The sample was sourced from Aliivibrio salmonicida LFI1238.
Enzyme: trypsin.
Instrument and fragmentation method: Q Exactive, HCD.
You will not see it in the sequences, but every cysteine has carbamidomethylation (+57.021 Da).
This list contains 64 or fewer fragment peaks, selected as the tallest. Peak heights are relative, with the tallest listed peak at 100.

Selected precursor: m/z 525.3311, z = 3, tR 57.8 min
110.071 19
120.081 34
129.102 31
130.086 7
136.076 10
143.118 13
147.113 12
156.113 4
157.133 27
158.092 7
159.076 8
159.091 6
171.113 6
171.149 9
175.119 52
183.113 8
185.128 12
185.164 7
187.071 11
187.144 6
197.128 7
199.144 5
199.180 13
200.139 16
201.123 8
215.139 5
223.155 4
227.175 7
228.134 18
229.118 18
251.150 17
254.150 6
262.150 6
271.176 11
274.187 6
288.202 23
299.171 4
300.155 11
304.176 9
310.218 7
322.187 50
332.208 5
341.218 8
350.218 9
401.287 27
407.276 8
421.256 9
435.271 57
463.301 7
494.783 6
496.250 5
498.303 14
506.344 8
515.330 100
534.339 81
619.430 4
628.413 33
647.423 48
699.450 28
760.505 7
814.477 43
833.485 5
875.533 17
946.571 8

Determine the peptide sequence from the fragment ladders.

The precursor ion (m/z 525.3311, charge 3+) has a neutral mass of 1572.971 Da.

Here is the y series, read from the C-terminus and starting from water plus a proton (19.018):
y1 175.119: +156.101 = R
y2 288.202: +113.083 = L/I
y3 401.287: +113.085 = L/I
y4 515.330: +114.043 = N
y5 628.413: +113.083 = L/I
y6 699.450: +71.037 = A
y7 814.477: +115.027 = D
Last y ion to MH+: 759.50 = a gap, not read here

b series (read from the N-terminus; start 1.007, a proton):
b2 185.128: +184.121 = tentatively A + L/I, order unknown
b3 322.187: +137.059 = H
b4 435.271: +113.084 = L/I
b5 534.339: +99.068 = V
b6 647.423: +113.084 = L/I
b7 760.505: +113.082 = L/I
b8 875.533: +115.028 = D
b9 946.571: +71.038 = A

What the steps support is [gap 184.121]HLVLLDALNLLR; they leave the rest open. I and L are not distinguished.

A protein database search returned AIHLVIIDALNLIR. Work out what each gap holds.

The gap of 184.121 is AI, calculated 184.121.
The peptide's calculated mass is 1572.972 Da.

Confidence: 0.99
Explained peaks: 110.071 immonium H, 157.133 a2+, 158.092 y1-NH3+, 159.076 internal-DA-CO, 175.119 y1+, 185.128 b2+, 187.071 internal-DA, 199.180 internal-II-CO, 200.139 internal-LN-CO, 201.123 internal-ID-CO, 223.155 internal-IH-CO, 227.175 internal-II, 228.134 internal-LN, 229.118 internal-ID, 251.150 internal-IH, 271.176 y2-NH3+, 288.202 y2+, 299.171 internal-ALN, 300.155 internal-IDA, 304.176 b3-H2O+, 322.187 b3+, 341.218 internal-LNL, 350.218 internal-HLV, 401.287 y3+, 407.276 a4+, 435.271 b4+, 463.301 internal-IHLV, 498.303 y4-NH3+, 506.344 a5+, 515.330 y4+, 534.339 b5+, 619.430 a6+, 628.413 y5+, 647.423 b6+, 699.450 y6+, 760.505 b7+, 814.477 y7+, 875.533 b8+, 946.571 b9+